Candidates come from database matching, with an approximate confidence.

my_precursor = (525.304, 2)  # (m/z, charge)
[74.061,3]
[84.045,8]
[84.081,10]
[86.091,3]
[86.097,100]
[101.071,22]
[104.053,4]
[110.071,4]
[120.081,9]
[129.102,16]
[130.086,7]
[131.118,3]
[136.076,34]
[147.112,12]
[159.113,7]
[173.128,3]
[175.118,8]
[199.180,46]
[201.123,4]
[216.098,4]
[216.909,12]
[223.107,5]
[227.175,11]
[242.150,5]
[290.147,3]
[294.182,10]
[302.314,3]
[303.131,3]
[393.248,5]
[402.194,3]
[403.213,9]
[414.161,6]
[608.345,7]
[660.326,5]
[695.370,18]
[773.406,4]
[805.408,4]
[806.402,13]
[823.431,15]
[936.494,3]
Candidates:
- LLQSSGAVFK - 99%
Mods: none
Chemical formula: C48H80N12O14
Theoretical neutral mass: 1048.5917 Da
Matched intensity: 74%
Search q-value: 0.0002
Order not shown by the fragments: S5-A7
Fragment assignments: {"imm. L/I": 86.097, "a2": 199.180, "imm. Q": 101.071, "y7": 695.370, "y1-H2O": 129.102, "y8": 823.431, "y8-NH3": 806.402, "y1": 147.112, "b2": 227.175, "y2": 294.182, "imm. K-NH3": 84.081, "imm. F": 120.081, "y8-H2O(2+)": 403.213, "imm. Q-NH3": 84.045, "y1-NH3": 130.086, "y6": 608.345, "int LQ": 242.150, "y3": 393.248, "y8-H2O": 805.408, "int QS": 216.098, "int QSS": 303.131}

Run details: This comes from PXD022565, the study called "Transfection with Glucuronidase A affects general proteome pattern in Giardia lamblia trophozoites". Taxonomy: Giardia duodenalis assemblage B. Experimental condition: strain: WBC6; material: trophozoites; genotype: wild type (untransfected); medium: modified TYI-S-33. Protease: trypsin. Instrument: Q Exactive HF; fragmentation: HCD.